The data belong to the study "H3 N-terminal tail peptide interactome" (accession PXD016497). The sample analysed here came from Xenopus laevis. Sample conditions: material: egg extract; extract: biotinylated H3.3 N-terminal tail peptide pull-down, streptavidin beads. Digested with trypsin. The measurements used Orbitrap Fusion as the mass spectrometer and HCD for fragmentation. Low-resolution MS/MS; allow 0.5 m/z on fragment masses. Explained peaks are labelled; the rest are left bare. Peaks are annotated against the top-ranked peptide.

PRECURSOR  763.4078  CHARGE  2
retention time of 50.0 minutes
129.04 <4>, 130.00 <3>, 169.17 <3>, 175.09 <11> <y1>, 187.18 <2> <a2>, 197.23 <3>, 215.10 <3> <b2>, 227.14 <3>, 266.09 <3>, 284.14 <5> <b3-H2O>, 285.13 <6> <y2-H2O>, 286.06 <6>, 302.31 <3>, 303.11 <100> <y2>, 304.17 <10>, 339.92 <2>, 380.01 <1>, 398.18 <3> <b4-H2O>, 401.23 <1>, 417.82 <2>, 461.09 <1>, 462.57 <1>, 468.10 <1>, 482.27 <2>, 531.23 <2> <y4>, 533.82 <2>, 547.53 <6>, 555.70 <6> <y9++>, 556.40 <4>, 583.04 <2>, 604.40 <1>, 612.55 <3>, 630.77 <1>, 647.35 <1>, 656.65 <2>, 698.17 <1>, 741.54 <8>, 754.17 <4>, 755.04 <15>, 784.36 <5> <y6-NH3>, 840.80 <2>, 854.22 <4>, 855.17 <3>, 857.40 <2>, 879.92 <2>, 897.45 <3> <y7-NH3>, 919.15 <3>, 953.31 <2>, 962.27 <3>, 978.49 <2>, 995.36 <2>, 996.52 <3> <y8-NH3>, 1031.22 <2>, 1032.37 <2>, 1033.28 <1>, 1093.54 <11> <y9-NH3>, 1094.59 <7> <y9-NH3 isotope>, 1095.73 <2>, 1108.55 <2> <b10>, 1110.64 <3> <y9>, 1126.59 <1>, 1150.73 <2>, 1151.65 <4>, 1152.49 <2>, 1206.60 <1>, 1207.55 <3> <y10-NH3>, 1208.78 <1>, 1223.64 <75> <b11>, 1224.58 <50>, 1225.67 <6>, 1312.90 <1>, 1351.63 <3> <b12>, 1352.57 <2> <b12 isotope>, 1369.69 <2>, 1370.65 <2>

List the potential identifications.
(+42.01)-ATSNPVLNRLDQR (99%)

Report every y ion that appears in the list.
y1, y2, y4 and y9.

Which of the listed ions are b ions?
b2, b10, b11 and b12.

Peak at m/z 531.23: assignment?
The signal at m/z 531.23 corresponds to y4, namely the last 4 residues (LDQR), charge 1+.

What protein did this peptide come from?
Aminoacyl tRNA synthetase complex-interacting multifunctional protein 1 S homeolog isoform X1 (aimp1.S, A0A8J0TR51), residues 38 to 50 (not unique: other genes encoding it, 2).